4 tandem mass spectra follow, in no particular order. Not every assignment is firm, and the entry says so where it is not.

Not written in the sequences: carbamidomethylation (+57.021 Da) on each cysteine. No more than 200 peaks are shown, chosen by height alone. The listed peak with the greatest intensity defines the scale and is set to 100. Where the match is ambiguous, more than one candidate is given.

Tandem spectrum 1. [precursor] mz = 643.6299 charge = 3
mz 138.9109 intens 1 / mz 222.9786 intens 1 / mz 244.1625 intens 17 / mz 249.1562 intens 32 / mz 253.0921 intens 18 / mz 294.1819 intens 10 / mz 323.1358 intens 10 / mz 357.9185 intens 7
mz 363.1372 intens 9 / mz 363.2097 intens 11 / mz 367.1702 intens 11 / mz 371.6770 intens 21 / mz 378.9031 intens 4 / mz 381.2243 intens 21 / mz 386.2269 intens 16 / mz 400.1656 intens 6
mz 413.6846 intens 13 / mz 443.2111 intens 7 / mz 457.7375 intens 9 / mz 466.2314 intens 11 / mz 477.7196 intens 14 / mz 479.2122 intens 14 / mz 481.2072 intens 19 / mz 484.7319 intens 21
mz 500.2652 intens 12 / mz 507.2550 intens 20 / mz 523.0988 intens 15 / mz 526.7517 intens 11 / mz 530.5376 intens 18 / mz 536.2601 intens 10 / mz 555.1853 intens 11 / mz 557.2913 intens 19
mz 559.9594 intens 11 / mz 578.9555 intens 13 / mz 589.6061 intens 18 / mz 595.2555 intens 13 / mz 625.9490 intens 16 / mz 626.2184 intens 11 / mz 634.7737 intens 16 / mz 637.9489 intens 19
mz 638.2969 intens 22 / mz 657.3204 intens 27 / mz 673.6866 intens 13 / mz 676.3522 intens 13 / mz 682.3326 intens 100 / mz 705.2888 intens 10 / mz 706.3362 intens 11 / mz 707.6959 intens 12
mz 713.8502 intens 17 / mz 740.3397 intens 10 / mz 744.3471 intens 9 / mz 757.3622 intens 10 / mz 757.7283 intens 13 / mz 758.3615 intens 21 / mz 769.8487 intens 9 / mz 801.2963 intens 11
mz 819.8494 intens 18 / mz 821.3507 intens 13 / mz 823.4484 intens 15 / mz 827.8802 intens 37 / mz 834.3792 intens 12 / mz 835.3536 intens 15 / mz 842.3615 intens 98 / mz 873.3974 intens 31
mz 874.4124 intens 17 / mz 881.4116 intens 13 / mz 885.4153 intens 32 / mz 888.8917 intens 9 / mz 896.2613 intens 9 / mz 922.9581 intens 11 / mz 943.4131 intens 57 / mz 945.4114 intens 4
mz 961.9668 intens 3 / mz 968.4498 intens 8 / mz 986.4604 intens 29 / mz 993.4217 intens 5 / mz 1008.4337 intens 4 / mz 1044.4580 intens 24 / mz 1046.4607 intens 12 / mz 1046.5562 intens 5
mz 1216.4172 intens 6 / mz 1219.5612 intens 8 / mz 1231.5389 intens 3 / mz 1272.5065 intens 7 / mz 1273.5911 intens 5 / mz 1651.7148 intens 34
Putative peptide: YINHQTQTTCWDHPK
Assignment confidence: very strong, 99%
Monoisotopic mass: 1927.8635 Da | Peptide ends: one end was not made by the enzyme
Peak annotations: {"244.16": "y2", "249.16": "a2", "363.21": "a3", "367.17": "HQT internal", "381.22": "y3", "443.21": "b7^2+", "484.73": "b8-H2O^2+", "637.95": "p-NH3^3+", "638.30": "b5-H2O", "682.33": "y5", "740.34": "b6-NH3", "757.36": "b6", "769.85": "y12^2+", "842.36": "y6", "874.41": "y14-H2O^2+", "885.42": "b7", "943.41": "y7", "968.45": "b8-H2O", "986.46": "b8", "1044.46": "y8"}

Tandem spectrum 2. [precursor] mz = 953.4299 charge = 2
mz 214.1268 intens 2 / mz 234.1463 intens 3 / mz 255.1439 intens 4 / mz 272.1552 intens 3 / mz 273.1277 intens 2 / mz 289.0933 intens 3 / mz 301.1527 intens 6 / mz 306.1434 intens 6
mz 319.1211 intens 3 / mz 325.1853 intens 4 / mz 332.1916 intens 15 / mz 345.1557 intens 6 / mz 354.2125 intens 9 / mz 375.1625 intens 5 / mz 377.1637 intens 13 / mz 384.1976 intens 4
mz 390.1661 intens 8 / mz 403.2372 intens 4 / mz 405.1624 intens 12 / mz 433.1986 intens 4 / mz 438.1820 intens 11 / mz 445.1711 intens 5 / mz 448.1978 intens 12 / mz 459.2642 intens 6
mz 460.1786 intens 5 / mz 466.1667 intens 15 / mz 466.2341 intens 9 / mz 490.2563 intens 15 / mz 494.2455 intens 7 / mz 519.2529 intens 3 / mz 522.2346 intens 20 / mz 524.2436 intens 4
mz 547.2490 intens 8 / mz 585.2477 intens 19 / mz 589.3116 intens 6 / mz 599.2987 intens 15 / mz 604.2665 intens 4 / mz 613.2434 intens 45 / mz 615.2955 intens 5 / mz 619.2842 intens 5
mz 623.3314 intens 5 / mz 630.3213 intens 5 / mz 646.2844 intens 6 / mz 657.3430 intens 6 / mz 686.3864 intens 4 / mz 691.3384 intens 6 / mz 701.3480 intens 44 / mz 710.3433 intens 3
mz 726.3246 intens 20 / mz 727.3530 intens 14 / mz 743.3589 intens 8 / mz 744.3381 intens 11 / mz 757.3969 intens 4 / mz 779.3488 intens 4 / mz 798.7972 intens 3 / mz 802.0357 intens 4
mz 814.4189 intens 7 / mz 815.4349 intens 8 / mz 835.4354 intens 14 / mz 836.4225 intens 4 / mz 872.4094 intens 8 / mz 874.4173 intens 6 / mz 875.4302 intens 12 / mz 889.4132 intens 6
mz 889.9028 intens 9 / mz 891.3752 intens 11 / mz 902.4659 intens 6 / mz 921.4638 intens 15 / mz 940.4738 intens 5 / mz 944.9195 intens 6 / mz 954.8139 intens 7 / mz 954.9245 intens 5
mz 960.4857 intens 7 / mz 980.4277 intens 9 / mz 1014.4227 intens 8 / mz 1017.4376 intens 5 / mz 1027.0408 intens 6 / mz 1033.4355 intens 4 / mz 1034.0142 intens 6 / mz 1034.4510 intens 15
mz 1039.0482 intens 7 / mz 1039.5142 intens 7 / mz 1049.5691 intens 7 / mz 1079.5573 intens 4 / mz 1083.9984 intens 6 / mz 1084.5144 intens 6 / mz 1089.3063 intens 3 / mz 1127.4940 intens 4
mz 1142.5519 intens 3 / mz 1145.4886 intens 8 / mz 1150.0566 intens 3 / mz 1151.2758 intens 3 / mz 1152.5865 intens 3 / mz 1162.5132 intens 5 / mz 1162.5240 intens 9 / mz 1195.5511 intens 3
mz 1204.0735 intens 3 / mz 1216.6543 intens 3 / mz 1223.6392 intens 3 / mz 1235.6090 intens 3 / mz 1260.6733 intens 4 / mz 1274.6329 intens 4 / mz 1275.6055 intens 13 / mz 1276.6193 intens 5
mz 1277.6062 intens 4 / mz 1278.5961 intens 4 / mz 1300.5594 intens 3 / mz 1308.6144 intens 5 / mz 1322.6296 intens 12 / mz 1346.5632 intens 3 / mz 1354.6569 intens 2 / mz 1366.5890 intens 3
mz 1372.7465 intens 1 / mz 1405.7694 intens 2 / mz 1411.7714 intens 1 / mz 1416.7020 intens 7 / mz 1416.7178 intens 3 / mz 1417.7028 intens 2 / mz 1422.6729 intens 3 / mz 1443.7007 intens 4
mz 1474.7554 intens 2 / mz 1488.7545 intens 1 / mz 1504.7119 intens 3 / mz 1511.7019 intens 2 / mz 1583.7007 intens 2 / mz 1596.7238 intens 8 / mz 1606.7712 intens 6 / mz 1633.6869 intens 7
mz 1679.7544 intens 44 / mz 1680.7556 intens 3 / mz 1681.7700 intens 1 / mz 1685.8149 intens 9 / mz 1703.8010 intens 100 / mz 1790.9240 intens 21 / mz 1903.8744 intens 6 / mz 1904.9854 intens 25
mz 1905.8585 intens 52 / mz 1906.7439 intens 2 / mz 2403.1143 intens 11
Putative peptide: EPPCFLQCFQGGMVVH
Assignment confidence: very strong, 99%
Monoisotopic mass: 1904.8372 Da | Peptide ends: one end was not made by the enzyme
Peak annotations: {"255.14": "y2", "306.14": "b3-H2O", "354.21": "y3", "466.17": "b4-H2O", "599.30": "y6", "613.24": "b5-H2O", "615.30": "PPCFL internal", "726.32": "b6-H2O", "727.35": "y7", "743.36": "PPCFLQ internal", "744.34": "b6", "872.41": "b7", "874.42": "y8", "944.92": "p-NH3^2+", "1014.42": "b8-H2O", "1017.44": "y9-NH3", "1034.45": "y9", "1145.49": "y10-NH3", "1162.51": "y10", "1275.61": "y11", "1276.62": "y11 M+1", "1346.56": "b11-H2O", "1422.67": "y12", "1633.69": "b14-H2O", "1679.75": "y14", "1680.76": "y14 M+1", "1681.77": "y14 M+2"}

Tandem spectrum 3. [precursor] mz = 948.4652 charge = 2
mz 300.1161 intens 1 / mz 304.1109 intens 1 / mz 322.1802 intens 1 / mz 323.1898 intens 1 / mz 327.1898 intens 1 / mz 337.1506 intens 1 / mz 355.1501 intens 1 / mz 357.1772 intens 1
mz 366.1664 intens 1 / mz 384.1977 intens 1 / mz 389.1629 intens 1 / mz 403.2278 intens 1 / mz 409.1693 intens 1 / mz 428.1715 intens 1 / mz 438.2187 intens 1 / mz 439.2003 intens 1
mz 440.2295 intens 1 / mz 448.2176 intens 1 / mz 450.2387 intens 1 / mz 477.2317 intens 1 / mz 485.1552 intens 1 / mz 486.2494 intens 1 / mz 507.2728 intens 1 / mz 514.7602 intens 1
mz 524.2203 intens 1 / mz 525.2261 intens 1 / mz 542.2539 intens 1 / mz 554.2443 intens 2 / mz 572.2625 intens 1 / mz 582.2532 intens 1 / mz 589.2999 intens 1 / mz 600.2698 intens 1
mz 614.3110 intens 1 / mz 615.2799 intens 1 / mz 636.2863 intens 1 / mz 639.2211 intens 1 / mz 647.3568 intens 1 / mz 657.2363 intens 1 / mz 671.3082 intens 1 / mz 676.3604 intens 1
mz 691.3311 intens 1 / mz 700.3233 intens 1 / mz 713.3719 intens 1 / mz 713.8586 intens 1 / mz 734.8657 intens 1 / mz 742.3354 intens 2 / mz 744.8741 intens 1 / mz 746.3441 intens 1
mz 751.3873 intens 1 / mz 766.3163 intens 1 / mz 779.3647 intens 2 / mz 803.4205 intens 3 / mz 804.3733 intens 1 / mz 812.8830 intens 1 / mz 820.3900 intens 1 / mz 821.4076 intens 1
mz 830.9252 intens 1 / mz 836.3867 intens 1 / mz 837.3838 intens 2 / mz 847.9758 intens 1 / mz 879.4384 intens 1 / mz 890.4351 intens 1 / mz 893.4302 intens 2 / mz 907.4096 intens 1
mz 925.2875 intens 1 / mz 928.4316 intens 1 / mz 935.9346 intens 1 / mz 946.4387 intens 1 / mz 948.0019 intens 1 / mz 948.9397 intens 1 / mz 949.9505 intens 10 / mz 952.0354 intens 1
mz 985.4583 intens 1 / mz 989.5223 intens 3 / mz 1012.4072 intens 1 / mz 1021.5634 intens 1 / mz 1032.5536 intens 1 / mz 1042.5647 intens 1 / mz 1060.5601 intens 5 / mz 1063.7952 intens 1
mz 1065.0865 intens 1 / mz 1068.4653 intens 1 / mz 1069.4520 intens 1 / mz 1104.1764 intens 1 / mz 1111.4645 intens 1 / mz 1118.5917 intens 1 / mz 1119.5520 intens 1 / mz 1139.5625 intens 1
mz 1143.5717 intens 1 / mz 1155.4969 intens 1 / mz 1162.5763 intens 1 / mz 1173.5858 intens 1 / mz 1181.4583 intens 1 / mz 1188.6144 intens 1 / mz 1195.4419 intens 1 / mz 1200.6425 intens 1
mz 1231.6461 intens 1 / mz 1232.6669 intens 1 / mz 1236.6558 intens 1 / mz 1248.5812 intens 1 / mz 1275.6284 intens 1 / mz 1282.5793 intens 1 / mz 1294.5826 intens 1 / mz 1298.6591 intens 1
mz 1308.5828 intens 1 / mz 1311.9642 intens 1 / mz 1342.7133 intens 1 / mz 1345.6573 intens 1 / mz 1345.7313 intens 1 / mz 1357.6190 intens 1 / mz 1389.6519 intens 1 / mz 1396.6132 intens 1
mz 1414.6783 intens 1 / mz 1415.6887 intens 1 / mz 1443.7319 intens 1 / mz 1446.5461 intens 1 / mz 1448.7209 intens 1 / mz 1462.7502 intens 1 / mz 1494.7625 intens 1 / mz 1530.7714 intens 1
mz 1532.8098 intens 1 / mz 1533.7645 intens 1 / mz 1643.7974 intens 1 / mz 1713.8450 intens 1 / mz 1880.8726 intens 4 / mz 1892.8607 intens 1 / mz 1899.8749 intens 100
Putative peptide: AHLQGPAGASVAGPQTSEAF
Assignment confidence: strong, 90%
Monoisotopic mass: 1894.9173 Da | Peptide ends: one end was not made by the enzyme
Peak annotations: {"366.17": "y3", "507.27": "b5", "554.24": "y5", "713.37": "b16-H2O^2+", "713.86": "b16-NH3^2+", "779.36": "y7", "803.42": "b9", "821.41": "b18-H2O^2+", "836.39": "y8", "907.41": "y9", "989.52": "b11", "1060.56": "b12", "1443.73": "b16", "1530.77": "b17", "1713.85": "b19-NH3"}

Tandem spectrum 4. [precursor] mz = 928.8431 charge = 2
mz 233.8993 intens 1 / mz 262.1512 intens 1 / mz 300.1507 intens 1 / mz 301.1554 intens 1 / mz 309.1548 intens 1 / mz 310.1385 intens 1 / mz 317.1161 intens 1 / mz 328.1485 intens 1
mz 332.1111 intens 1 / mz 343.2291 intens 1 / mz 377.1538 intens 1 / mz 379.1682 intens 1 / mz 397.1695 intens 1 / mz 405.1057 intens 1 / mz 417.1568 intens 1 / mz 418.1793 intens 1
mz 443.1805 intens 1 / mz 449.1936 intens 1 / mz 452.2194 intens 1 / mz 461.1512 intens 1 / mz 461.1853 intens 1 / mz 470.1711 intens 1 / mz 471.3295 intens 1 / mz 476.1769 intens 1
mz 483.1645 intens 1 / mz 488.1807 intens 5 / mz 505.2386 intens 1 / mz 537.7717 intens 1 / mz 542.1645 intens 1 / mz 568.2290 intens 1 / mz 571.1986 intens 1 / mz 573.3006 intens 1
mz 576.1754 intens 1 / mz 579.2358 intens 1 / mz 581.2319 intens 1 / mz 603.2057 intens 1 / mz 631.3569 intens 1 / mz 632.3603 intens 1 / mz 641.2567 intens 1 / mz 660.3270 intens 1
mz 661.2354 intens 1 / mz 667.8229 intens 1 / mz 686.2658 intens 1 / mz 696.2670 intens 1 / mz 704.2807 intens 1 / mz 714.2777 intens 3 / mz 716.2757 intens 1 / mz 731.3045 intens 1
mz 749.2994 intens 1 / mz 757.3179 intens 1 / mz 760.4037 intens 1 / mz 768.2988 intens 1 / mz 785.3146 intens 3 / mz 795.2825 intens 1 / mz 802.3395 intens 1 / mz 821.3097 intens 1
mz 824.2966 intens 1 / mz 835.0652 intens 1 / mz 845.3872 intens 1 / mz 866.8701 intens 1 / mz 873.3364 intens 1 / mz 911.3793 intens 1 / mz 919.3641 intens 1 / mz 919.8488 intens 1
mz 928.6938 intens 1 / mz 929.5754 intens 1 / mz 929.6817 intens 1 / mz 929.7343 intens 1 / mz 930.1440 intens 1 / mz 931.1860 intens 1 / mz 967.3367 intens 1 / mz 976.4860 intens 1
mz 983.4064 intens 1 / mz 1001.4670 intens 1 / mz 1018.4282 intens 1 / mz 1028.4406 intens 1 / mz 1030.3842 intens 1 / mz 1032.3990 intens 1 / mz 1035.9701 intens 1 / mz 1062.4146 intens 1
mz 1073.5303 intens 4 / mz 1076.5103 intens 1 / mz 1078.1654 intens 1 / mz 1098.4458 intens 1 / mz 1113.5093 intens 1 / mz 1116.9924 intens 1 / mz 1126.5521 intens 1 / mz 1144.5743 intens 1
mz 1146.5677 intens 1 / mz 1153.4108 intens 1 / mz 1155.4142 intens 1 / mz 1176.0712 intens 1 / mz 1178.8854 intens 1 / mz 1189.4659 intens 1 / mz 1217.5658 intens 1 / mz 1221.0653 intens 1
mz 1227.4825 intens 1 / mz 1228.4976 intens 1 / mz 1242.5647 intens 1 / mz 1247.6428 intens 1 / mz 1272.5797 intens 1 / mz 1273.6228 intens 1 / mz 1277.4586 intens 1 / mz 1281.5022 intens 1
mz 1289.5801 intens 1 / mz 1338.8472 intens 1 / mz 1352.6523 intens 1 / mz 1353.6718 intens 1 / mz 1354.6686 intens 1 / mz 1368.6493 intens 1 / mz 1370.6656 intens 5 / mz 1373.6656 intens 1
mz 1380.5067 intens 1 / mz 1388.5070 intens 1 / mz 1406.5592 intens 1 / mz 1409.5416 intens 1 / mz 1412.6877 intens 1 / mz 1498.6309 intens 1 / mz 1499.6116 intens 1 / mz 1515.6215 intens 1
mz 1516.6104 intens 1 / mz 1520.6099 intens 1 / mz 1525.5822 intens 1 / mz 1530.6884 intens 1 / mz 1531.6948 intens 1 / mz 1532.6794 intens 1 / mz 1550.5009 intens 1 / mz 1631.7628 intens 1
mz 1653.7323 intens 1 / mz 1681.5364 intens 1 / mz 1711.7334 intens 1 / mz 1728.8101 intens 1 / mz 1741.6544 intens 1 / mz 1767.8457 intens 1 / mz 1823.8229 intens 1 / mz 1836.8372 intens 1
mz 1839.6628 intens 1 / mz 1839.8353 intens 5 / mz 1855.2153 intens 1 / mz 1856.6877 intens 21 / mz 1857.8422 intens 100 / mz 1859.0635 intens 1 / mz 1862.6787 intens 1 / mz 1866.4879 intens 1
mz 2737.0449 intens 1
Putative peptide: N[Deamidated]TDEDKWGDACDNCR
Assignment confidence: very weak, 15%
Also possible: NTDEDKWGDACDN[Deamidated]CR (very weak, 15%)
Same sequence; the site is what is uncertain.
Peak annotations (first sequence): {"332.11": "b3", "449.19": "y3", "461.15": "b4", "576.18": "b5", "641.26": "y10^2+", "686.27": "b6-H2O", "704.28": "b6", "795.28": "y6", "873.34": "b7-NH3", "919.85": "p-H2O^2+", "967.34": "y8", "1062.41": "b9", "1153.41": "y9", "1281.50": "y10", "1525.58": "y12", "1741.65": "y14", "1856.69": "p"}

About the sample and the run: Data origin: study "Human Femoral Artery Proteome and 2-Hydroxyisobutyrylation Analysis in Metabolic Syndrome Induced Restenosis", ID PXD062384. The specimen is from Homo sapiens. Protease for the digest: trypsin. Measurements were performed with timsTOF Pro as the instrument. Fragments with a clear isotope pattern were recalculated as singly charged ions.